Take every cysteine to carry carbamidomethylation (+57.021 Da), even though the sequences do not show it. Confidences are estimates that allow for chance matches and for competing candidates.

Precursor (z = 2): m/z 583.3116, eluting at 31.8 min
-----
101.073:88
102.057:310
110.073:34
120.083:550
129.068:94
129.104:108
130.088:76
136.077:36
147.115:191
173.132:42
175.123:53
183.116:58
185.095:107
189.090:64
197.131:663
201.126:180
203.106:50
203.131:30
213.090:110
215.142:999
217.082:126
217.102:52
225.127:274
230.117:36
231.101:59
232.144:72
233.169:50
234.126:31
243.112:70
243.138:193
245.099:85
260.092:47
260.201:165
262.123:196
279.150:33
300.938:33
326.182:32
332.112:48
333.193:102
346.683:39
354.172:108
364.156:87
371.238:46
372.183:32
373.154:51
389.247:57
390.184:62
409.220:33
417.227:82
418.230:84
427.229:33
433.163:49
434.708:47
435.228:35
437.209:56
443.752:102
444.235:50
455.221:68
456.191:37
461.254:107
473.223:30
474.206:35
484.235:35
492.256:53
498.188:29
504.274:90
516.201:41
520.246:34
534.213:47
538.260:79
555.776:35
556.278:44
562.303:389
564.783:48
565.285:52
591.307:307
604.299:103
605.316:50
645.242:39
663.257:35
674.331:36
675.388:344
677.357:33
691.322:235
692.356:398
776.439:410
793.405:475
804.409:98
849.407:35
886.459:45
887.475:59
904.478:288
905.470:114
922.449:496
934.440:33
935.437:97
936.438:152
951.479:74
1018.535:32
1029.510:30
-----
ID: FNQTLTQTGR (confidence 0.99)
Mass error: +17.1 ppm | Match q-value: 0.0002 | From protein: DNA polymerase I (polA, A0A1D2LXK9) | Position in protein: 609-618 | Organism: Brochothrix thermosphacta | Measured neutral mass: 1164.609 Da
Assignments:
m/z 120.08: F immonium
m/z 776.44: y7
m/z 562.30: y5
m/z 675.39: y6
m/z 262.12: b2
m/z 461.25: y4
m/z 443.75: y8-H2O²⁺
m/z 333.19: y3
m/z 101.07: Q immonium
m/z 245.10: b2-NH3
m/z 232.14: y2
m/z 390.18: b3
m/z 887.48: y8-NH3
m/z 175.12: y1
m/z 373.15: b3-NH3
m/z 444.24: y8-NH3²⁺
m/z 474.21: b4-NH3
m/z 1018.54: y9
m/z 234.13: a2
m/z 473.22: b4-H2O
Likely also present: EIETTSDEIK, charge 2, m/z 582.79; its peaks: y1 147.12, b2 243.14, y2 260.20, b3 372.18, y3 389.25, y4 504.27, y5 591.31, y6 692.36, y7 793.41, y8 922.45

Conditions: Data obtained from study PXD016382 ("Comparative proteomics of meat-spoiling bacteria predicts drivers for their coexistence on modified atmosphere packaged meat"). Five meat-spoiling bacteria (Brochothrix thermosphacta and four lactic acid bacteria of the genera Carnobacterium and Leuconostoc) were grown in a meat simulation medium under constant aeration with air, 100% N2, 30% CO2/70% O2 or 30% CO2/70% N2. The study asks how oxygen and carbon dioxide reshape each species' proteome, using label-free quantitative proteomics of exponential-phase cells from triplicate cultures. Sample conditions: material: bacterial cells; medium: meat simulation medium; time: exponential growth phase. For digestion, trypsin was used. Fragmentation by HCD; spectra measured on Q Exactive HF-X.